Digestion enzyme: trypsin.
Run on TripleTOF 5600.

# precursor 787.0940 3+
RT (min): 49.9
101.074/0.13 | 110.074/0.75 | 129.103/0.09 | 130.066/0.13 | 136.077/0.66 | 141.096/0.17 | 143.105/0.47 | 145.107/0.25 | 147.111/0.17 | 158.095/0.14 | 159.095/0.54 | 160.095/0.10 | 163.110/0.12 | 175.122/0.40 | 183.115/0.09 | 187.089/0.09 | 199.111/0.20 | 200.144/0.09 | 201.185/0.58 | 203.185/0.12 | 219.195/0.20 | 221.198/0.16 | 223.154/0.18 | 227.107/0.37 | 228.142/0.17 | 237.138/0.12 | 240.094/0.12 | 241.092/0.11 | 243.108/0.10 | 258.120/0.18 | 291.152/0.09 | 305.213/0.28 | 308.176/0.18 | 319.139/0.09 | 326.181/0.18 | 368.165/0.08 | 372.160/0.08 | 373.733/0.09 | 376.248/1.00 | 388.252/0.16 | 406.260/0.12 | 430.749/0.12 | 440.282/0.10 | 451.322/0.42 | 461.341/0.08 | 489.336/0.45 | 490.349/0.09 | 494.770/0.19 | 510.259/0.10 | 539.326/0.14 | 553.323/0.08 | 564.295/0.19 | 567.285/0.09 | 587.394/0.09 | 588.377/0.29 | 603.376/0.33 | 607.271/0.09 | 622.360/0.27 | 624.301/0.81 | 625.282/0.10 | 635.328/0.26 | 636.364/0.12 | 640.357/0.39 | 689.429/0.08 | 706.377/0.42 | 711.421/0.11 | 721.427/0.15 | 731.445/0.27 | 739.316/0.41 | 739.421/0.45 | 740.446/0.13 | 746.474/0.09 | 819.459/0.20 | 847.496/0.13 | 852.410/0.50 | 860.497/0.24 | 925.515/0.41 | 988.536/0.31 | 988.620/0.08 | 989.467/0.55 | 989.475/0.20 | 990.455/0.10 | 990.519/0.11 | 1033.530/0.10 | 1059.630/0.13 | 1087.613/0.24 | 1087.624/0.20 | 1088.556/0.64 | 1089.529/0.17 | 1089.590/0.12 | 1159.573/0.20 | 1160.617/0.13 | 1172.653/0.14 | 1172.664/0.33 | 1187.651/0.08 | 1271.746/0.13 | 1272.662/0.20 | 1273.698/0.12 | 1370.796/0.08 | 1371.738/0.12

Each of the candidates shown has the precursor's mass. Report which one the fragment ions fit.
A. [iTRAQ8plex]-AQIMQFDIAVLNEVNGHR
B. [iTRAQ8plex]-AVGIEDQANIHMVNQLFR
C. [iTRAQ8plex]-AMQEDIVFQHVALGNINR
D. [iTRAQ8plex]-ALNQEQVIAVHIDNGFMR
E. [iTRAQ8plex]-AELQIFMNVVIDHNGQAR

Answer: D

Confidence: 90%
Identified fragments: imm(H) at 110.074; y1-NH3 at 158.095; y1 at 175.122; intact tag at 305.213; AVH internal at 308.176; b1 at 376.248; a2 at 461.341; b2 at 489.336; y4 at 510.259; b3 at 603.376; y5-NH3 at 607.271; y5 at 624.301; b4 at 731.445; y6 at 739.316; y7 at 852.410; b5 at 860.497; b14²⁺ at 925.515; b6 at 988.536; y8 at 989.467; b7 at 1087.613; y9 at 1088.556; y10 at 1159.573; b9 at 1271.746; y11 at 1272.662; b10 at 1370.796; y12 at 1371.738